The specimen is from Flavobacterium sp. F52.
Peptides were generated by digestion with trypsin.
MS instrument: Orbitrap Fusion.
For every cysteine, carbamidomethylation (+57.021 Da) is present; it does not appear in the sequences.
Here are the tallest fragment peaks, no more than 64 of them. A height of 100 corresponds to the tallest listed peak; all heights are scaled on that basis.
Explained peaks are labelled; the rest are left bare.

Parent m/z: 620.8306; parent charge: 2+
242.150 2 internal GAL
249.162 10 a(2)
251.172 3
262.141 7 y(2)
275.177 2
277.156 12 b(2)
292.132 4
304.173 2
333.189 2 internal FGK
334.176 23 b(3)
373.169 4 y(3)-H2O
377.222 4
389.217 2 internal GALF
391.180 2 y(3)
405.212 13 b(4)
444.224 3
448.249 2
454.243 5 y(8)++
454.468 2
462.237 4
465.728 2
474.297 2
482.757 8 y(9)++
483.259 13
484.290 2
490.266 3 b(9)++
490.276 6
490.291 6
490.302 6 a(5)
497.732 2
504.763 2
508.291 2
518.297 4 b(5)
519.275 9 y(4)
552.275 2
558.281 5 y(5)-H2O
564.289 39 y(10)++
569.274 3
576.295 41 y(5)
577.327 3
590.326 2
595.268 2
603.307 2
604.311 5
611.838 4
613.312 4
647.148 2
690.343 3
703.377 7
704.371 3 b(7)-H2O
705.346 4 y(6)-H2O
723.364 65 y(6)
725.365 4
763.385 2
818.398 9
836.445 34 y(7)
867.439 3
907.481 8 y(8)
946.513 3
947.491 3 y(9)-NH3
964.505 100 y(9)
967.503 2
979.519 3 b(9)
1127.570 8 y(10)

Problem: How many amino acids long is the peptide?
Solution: 11 residues.

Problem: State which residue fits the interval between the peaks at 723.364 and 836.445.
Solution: gap=113.081; residue=leucine or isoleucine (L/I); residue mass=113.084

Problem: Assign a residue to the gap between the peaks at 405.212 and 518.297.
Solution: It works out to 113.085, which fits leucine or isoleucine (L/I) (residue mass 113.084).

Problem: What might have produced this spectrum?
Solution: LYGALFGKEDK
Estimated probability: 0.99